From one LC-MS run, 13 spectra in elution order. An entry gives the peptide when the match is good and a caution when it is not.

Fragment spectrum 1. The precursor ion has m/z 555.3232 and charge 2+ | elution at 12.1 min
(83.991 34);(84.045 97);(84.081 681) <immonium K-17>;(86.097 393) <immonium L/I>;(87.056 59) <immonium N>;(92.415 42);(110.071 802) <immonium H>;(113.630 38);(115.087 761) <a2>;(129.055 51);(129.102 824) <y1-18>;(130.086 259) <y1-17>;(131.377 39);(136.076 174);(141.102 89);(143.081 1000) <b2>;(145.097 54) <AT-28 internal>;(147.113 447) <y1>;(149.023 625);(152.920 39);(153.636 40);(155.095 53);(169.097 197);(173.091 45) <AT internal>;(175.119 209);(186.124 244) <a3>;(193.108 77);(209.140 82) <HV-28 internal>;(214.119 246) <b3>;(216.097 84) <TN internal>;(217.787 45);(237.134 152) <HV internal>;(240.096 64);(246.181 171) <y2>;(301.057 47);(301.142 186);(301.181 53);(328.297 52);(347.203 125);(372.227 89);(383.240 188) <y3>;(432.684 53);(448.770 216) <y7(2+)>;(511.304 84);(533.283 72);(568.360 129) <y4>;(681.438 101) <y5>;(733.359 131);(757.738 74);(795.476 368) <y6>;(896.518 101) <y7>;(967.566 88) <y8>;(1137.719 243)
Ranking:
#1 AAATNIK(+57.02)HVK (70%)

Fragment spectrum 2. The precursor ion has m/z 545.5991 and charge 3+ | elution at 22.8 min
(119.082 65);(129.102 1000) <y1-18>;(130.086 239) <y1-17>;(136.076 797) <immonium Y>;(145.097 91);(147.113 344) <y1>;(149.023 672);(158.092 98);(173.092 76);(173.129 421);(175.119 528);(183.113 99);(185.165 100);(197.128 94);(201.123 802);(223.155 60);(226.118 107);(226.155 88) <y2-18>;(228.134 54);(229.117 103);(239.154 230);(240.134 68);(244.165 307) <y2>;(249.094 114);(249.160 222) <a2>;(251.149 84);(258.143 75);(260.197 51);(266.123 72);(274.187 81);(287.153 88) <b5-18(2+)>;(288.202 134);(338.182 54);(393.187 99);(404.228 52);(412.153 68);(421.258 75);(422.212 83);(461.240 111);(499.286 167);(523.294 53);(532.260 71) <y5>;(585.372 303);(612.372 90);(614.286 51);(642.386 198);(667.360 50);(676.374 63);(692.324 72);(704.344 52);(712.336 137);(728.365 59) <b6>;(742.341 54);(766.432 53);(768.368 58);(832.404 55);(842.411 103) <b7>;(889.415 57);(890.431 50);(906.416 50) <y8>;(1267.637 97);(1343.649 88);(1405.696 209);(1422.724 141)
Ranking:
#1 YIADKHNM(+15.99)LGAC(+57.02)PK at M+1 (75%)

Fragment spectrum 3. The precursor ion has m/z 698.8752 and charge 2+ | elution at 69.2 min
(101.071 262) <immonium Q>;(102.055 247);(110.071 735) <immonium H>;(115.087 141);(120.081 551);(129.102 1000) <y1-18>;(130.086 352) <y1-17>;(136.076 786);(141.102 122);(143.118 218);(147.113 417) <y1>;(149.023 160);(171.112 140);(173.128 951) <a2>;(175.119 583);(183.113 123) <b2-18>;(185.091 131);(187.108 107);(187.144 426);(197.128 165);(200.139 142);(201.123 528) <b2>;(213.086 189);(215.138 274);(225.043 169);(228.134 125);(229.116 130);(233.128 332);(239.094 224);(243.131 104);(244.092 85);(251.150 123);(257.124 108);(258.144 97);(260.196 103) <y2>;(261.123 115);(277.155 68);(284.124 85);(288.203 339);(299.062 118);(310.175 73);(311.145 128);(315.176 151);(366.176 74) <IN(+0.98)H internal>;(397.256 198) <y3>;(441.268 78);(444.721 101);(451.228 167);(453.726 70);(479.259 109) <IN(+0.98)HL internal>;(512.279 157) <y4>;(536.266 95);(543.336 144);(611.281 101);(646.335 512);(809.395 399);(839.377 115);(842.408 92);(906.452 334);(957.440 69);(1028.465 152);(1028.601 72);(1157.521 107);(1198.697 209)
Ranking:
#1 SILDQQSIN(+0.98)HLK (55%)

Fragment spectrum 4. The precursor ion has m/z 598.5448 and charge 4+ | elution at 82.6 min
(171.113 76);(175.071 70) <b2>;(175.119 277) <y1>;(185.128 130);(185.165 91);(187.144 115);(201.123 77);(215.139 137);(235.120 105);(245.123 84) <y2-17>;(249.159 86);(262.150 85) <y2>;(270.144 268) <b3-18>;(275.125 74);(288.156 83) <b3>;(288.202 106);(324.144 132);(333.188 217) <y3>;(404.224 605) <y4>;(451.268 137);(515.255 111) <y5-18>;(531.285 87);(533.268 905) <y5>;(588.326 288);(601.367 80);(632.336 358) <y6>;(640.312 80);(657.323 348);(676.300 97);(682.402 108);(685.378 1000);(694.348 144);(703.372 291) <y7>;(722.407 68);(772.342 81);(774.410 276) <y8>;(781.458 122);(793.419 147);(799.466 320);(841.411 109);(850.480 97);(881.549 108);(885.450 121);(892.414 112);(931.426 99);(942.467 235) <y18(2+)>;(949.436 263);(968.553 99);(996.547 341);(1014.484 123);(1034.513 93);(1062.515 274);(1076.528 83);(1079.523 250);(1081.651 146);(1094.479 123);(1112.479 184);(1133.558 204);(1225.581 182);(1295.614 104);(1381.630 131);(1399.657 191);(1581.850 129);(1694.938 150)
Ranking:
#1 SSLYGPTEMAH(+57.02)TTAIAAVEAASR (45%)
#2 SSLYGPTE(+57.02)MAHTTAIAAVEAASR (15%)
#3 SSLYGPTEM(+57.02)AHTTAIAAVEAASR (10%)
The fragments leave the site open.

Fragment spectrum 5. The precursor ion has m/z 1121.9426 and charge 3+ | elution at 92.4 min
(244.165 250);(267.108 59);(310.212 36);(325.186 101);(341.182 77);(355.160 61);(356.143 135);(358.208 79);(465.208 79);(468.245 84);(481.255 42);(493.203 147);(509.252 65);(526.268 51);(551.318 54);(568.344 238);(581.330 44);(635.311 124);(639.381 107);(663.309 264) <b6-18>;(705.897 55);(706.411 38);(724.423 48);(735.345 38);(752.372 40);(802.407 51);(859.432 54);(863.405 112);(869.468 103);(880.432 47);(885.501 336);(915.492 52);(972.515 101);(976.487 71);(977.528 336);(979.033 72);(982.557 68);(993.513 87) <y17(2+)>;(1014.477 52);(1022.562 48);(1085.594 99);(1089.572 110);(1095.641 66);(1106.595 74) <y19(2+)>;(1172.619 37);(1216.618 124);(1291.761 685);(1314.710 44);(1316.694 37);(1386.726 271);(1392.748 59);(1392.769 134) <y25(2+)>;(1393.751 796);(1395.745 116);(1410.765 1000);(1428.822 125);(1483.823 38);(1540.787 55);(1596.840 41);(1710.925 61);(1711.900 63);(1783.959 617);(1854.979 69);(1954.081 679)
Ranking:
#1 MLAYTTVLTTGLLWVN(+0.98)VMRLGVAC(+57.02)TGPRIR (40%)

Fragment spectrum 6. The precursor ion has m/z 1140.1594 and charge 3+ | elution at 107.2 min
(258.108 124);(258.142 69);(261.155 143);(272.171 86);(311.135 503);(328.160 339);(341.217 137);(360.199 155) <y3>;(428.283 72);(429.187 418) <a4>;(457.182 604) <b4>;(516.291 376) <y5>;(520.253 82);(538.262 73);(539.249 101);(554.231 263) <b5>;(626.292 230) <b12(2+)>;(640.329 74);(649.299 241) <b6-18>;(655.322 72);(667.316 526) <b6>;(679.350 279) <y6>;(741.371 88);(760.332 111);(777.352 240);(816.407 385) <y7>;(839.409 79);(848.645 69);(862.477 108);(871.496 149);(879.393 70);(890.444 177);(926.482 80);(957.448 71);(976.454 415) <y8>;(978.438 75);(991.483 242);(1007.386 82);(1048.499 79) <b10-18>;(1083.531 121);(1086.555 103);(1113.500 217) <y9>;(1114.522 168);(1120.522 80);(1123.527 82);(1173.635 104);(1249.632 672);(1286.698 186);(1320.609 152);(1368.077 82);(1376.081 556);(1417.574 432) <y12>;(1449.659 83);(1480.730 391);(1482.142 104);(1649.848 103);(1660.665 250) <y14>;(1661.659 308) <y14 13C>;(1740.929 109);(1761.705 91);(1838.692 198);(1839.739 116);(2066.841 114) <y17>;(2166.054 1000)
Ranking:
#1 N(+0.98)GFHPIPNSTNAVC(+57.02)FVNEGSC(+57.02)HC(+57.02)HYGVGQR at M+2 (90%)

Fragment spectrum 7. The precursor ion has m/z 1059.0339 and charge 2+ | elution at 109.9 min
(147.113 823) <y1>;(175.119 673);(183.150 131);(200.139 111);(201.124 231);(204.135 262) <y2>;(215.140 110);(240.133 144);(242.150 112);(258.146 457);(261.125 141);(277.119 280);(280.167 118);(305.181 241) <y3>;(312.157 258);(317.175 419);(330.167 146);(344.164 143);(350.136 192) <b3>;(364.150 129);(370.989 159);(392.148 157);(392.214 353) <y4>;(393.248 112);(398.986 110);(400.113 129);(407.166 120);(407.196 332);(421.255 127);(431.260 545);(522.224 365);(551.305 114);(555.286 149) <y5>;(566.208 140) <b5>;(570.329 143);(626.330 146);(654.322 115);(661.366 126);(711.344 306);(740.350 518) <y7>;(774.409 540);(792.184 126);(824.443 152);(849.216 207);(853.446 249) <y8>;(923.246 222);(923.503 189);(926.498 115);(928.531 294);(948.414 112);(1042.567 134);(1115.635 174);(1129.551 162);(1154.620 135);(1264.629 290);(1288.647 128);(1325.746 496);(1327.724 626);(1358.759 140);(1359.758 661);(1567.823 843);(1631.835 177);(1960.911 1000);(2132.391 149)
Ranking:
#1 SDFESKPM(+15.99)VLLIGQYSTGK at M+1 (95%)

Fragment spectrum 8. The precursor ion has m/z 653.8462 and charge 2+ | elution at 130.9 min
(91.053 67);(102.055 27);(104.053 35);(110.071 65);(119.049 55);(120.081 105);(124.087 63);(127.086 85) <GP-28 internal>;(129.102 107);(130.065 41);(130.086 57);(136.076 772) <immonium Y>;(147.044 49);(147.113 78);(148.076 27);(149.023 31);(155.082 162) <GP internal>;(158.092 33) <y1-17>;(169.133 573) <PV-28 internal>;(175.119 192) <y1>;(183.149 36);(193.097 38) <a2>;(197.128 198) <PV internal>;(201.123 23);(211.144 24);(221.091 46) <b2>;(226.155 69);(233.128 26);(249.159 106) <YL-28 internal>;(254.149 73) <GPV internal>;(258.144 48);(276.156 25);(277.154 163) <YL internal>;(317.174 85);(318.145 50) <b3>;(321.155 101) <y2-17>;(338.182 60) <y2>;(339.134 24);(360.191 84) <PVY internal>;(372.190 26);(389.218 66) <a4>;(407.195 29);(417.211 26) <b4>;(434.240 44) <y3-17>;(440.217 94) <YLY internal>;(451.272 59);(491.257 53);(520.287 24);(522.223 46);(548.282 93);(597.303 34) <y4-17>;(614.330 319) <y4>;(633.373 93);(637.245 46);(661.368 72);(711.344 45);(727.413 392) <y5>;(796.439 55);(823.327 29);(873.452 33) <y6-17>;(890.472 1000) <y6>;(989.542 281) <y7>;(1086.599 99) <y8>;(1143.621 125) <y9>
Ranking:
#1 YGPVYLYLYR (99%)

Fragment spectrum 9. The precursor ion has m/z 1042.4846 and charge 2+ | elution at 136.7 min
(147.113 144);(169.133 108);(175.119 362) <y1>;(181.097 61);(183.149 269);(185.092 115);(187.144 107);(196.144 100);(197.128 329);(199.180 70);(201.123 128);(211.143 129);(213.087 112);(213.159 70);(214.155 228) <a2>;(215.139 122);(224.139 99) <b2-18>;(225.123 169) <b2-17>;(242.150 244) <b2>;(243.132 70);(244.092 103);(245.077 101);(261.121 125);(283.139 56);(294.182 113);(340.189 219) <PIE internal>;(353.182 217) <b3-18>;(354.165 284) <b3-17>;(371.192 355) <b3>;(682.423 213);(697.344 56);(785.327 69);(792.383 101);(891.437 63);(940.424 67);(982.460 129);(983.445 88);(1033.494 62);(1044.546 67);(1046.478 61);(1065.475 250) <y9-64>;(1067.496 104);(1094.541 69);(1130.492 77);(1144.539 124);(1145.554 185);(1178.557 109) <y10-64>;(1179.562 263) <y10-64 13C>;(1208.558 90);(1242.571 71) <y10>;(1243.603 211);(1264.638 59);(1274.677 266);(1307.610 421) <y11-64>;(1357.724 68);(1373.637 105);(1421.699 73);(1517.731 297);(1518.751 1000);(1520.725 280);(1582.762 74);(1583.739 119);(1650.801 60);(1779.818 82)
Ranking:
#1 QLEMPIEIM(+15.99)C(+57.02)TATC(+57.02)ITR at M+1 (80%)

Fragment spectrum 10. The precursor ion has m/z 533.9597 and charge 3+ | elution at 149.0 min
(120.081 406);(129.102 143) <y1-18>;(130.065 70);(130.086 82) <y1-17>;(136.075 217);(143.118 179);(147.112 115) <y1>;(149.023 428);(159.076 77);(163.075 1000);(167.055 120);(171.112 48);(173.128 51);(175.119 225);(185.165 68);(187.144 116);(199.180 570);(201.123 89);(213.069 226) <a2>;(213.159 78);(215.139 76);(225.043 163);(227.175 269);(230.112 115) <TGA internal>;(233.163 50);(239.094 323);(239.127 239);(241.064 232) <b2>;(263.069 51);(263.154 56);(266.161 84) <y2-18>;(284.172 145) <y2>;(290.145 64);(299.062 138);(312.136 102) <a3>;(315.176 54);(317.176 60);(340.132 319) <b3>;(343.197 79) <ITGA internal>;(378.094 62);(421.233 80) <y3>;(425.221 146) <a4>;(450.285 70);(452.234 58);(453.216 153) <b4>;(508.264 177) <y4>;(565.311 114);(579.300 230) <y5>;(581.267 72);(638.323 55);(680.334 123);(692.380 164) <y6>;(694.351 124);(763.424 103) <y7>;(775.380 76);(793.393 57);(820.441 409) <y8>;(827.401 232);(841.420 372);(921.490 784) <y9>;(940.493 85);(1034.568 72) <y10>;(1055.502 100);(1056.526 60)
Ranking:
#1 C(+39.99)PVLLITGALASHHK (75%)

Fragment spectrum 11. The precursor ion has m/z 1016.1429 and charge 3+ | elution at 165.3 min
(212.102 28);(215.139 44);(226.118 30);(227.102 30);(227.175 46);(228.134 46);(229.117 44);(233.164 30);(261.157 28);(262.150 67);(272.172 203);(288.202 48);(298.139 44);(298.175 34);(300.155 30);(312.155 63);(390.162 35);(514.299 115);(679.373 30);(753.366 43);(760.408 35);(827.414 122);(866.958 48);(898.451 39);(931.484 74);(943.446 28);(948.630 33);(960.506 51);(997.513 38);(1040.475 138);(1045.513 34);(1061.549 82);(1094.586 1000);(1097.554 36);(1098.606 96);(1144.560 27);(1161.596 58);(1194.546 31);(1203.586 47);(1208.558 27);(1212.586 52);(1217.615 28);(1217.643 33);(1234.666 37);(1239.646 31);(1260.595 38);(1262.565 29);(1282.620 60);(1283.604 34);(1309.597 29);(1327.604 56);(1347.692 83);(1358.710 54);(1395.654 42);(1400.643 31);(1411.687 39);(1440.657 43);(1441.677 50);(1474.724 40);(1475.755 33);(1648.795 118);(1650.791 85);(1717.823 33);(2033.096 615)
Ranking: no confident match

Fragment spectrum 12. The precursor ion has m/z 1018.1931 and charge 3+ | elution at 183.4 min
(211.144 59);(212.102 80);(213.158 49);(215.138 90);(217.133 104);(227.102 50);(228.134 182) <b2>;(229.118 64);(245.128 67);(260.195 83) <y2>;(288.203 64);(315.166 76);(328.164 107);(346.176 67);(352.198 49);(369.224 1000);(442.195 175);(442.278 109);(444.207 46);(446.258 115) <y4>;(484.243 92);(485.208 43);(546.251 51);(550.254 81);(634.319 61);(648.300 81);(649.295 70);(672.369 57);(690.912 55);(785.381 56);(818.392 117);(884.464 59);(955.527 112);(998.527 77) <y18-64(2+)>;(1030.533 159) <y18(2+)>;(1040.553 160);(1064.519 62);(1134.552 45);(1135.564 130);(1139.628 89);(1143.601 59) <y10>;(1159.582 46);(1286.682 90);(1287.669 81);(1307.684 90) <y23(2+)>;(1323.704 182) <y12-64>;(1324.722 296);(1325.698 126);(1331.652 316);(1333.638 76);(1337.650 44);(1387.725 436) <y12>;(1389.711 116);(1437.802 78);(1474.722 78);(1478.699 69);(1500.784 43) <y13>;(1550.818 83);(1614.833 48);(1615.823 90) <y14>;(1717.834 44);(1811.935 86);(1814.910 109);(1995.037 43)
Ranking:
#1 INNPTQDPLPFTVN(+0.98)LPM(+15.99)HFSNLVGEIK (50%)
#2 INNPTQDPLPFTVNLPM(+15.99)HFSNLVGEIK at M+1 (25%)
The 1 Da shift has two readings: isotope or deamidation.

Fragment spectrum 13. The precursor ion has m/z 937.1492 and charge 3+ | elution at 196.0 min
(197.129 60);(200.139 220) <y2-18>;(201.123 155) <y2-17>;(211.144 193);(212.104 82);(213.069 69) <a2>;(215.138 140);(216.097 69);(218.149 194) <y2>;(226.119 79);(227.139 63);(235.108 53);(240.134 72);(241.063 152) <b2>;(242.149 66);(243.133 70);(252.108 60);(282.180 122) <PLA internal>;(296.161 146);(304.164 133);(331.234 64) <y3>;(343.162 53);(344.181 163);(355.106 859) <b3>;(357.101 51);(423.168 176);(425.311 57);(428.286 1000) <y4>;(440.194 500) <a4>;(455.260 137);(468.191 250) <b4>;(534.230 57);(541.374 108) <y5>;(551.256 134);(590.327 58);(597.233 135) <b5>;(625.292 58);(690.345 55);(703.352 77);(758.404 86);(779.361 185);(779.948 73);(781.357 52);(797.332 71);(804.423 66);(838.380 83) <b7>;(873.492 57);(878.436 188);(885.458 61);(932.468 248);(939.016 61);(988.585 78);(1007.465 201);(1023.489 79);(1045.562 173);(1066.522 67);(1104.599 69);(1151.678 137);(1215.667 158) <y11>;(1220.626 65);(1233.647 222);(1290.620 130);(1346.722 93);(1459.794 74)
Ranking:
#1 C(+39.99)PNIEQLNLSSNKIESMDVLIPLAK (40%)

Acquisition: This sample is of Schistosoma mansoni origin. The sample: material: male posterior third (back end); time: adult, 45 days after mouse infection; sex: male. Proteins were proteolysed with trypsin.